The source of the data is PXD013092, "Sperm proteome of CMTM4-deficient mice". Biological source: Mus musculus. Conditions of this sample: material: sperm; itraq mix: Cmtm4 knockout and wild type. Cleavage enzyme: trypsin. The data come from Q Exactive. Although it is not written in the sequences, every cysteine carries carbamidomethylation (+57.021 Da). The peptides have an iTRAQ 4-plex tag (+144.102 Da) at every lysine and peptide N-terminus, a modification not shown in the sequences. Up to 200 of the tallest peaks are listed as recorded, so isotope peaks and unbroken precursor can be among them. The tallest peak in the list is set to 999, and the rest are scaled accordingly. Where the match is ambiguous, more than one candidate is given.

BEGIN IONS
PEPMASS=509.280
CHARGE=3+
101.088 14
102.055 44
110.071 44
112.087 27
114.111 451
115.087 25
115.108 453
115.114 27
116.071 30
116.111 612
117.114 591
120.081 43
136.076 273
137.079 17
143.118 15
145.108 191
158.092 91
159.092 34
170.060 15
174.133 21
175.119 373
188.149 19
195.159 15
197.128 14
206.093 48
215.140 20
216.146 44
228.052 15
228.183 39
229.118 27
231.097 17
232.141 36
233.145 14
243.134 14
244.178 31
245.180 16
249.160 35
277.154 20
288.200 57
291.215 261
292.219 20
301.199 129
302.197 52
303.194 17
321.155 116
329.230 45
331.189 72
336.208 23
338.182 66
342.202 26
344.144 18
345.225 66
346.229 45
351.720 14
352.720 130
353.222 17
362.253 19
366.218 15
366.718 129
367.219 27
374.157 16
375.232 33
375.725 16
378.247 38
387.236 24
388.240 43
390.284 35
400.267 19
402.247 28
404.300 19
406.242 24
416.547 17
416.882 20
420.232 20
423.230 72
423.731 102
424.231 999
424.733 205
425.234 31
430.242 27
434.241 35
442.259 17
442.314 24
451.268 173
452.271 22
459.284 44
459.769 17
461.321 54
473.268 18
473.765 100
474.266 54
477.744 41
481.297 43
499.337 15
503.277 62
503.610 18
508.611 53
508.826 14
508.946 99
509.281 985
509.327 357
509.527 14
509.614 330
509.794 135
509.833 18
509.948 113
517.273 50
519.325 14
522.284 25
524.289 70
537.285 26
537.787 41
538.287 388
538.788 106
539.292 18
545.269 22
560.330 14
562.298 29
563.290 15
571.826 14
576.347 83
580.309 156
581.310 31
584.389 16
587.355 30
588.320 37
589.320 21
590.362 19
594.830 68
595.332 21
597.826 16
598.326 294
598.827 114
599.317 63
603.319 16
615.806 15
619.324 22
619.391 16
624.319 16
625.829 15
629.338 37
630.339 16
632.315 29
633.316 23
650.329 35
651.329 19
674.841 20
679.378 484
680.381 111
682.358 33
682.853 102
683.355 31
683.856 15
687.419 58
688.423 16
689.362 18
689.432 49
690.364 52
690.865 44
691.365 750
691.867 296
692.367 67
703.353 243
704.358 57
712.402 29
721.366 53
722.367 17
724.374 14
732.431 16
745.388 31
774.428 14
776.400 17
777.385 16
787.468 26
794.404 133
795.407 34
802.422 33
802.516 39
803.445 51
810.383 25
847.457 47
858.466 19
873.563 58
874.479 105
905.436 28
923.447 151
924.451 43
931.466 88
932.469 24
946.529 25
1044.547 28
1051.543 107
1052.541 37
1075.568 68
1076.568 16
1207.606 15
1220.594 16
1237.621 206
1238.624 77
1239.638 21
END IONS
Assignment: WKEDVELYR (secure)
PTMs: only the fixed ones; Formula: C65[13C]6H108N16[15N]2O19; Explained intensity: 59%; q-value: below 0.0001; Protein's organism: Mus musculus
Fragment annotation: y1 at 175.119; y2 at 338.182; y3 at 451.268; y4 at 580.309; y5 at 679.378; y6 at 794.404; y7 at 923.447; y8++ at 598.326; b1 at 331.189; b2++ at 302.197; b3 at 732.431; b3++ at 366.718; b4 at 847.457; b4++ at 424.231; b5 at 946.529; b5++ at 473.765; b6 at 1075.568; b6++ at 538.287; b7++ at 594.830; y1-NH3 at 158.092; y2-NH3 at 321.155; y3-NH3 at 434.241; y4-H2O at 562.298; y6-H2O at 776.400; y6-NH3 at 777.385; y7-H2O at 905.436; a1 at 303.194; precursor-H2O+++ at 503.277; precursor+++ at 509.281; int. EL-CO at 215.140; int. VE at 229.118; int. EL at 243.134; int. LY-CO at 249.160; int. LY at 277.154; int. VEL at 342.202; int. EDV at 344.144; int. KE at 402.247; int. KED at 517.273; immonium E at 102.055; immonium R-NH3 at 112.087; immonium Y at 136.076; immonium W at 159.092; tag ion at 145.108; reporter at 114.111; reporter at 115.108; reporter at 115.114; reporter at 116.111; reporter at 117.114; immonium Y M+1 at 137.079; b3++ M+1 at 367.219; b4++ M+1 at 424.733; b4++ M+2 at 425.234; y3 M+1 at 452.271; b5++ M+1 at 474.266; precursor-H2O+++ M+1 at 503.610; precursor+++ M+1 at 509.614; precursor+++ M+2 at 509.948; b6++ M+1 at 538.788; b6++ M+2 at 539.292; y4 M+1 at 581.310; b7++ M+1 at 595.332; y8++ M+1 at 598.827; y5 M+1 at 680.381; y6 M+1 at 795.407; y7 M+1 at 924.451; b6 M+1 at 1076.568